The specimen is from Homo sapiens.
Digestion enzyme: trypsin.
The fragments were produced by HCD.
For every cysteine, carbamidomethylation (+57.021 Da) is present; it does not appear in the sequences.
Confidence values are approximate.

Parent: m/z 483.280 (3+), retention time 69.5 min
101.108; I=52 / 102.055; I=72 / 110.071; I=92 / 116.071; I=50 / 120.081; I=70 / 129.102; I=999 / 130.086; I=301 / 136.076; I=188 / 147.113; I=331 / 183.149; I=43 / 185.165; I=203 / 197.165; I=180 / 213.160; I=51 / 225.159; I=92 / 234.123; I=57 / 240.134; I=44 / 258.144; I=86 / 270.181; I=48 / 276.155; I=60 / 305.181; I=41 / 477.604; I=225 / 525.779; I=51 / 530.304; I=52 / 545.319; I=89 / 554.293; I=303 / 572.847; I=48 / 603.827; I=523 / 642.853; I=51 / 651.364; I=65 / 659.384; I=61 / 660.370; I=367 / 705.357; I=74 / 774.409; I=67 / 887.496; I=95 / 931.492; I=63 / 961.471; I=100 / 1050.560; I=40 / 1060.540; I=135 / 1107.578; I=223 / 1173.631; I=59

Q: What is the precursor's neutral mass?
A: 1446.818 Da = 3 × (m/z − 1.00728).

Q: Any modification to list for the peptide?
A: No modification to report.

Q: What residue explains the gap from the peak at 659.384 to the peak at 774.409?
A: The separation is 115.025, consistent with aspartate (D) at residue mass 115.027.

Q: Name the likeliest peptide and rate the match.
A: KLVGYLDRNLEK [firm, 99%]

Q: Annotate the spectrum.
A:
- 101.108: a1
- 102.055: imm E
- 129.102: y1-H2O
- 130.086: y1-NH3
- 136.076: imm Y
- 147.113: y1
- 185.165: int(LV-CO)
- 213.160: int(LV)
- 225.159: b2-NH3
- 258.144: y2-H2O
- 270.181: int(LVG)
- 276.155: y2
- 477.604: prec-NH3³⁺
- 525.779: y8²⁺
- 530.304: b9²⁺
- 554.293: y9²⁺
- 603.827: y10²⁺
- 642.853: b11-NH3²⁺
- 651.364: b11²⁺
- 659.384: y5
- 660.370: y11²⁺
- 774.409: y6
- 887.496: y7
- 1050.560: y8
- 1107.578: y9